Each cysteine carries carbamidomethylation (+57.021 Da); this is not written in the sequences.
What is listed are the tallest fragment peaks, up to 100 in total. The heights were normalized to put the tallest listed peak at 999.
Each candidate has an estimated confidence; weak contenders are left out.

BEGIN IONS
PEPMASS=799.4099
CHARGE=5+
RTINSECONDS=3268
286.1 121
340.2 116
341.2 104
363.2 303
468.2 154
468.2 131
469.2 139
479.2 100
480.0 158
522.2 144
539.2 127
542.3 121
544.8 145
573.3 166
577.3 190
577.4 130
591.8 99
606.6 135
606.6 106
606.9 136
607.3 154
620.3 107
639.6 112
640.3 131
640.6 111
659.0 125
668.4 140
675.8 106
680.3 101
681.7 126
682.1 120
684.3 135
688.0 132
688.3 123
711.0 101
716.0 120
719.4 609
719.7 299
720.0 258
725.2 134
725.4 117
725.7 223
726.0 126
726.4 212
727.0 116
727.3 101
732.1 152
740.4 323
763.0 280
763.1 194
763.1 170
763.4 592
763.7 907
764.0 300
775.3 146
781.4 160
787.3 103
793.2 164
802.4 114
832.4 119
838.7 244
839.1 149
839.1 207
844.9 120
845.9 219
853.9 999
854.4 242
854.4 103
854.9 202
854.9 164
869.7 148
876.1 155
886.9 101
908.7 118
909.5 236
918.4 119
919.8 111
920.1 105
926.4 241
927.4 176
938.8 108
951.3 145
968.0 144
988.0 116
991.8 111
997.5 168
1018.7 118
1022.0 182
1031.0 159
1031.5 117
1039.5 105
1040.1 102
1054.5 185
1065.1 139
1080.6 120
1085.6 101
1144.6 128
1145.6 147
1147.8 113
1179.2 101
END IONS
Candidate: M[Oxidation]RSSEVFHSRLAMLGVVGSLIPELQGQGAWYTLSEK
Certainty: 70%
Could also be: MRSSEVFHSRLAM[Oxidation]LGVVGSLIPELQGQGAWYTLSEK (25%)
Same sequence; the site is what is uncertain.
Peaks accounted for for the first candidate: b_2-H2O = 286.1, y_3 = 363.2, b_9²⁺ = 539.2, y_5 = 577.3, b_5 = 607.3, b_6-H2O = 688.3, y_6 = 740.4, b_21³⁺ = 763.4, y_15²⁺ = 853.9, y_7-NH3 or b_16²⁺ = 909.5, y_7 = 926.4, y_7+i = 927.4, y_8 = 997.5, b_19²⁺ = 1031.0, y_9 = 1054.5

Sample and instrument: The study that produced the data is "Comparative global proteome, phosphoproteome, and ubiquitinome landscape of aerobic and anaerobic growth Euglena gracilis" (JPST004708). The analysed material came from Euglena gracilis. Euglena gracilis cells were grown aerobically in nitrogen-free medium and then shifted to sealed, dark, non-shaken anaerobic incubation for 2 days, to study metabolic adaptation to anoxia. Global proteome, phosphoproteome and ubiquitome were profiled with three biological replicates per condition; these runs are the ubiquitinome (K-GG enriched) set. Sample details: strain: NIES-48; material: cells; treatment: aerobic; medium: nitrogen-free modified Cramer-Myers medium pH 3.5; extract: K-epsilon-GG ubiquitin remnant peptide enrichment; method: timsTOF HT, 60 min gradient, DDA. The peptides come from proteins digested with trypsin. Expect fragment mass errors of up to 0.5 m/z.